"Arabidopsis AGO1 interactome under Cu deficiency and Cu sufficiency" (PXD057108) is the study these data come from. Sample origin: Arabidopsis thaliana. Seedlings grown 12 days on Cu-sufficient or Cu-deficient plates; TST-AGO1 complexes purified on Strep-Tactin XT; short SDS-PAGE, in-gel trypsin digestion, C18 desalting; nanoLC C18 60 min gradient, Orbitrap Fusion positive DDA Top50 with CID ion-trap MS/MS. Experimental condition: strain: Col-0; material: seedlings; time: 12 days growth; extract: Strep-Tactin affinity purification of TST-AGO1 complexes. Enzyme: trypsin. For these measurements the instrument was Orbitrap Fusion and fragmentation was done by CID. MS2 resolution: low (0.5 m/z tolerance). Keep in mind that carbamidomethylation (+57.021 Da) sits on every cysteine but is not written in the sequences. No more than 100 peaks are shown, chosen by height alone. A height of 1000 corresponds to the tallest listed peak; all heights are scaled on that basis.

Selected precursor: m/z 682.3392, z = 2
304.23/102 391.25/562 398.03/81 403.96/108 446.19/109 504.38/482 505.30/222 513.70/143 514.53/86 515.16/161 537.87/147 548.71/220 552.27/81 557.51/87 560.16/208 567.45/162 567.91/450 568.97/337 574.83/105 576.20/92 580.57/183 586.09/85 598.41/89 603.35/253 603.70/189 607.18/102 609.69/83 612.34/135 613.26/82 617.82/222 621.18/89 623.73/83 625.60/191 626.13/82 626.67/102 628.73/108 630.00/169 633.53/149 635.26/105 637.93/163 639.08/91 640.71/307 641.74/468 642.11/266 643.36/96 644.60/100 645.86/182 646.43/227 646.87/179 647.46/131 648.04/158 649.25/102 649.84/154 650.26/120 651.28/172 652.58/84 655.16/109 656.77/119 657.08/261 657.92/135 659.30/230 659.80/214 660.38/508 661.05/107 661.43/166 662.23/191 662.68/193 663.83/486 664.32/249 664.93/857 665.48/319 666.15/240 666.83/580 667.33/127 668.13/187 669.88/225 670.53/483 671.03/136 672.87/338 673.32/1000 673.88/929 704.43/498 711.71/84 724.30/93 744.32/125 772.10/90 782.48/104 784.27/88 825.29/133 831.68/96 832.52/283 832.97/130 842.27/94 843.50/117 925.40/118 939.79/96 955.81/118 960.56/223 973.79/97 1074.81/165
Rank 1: TGMNQQTVLSER (almost certain, 99%)
Mods: none | Precursor error: +5.6 ppm | Bonds covered: 6 of 11 | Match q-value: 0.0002 | Measured neutral mass: 1362.664 Da
Fragment annotation: y2 304.23 | y3 391.25 | y4 504.38 | y4 13C 505.30 | b5-NH3 515.16 | y5 or y10^2+ 603.35 | b6 660.38 | precursor-H2O^2+ 673.32 | y6 704.43 | b7-NH3 744.32 | y7 832.52 | y8 960.56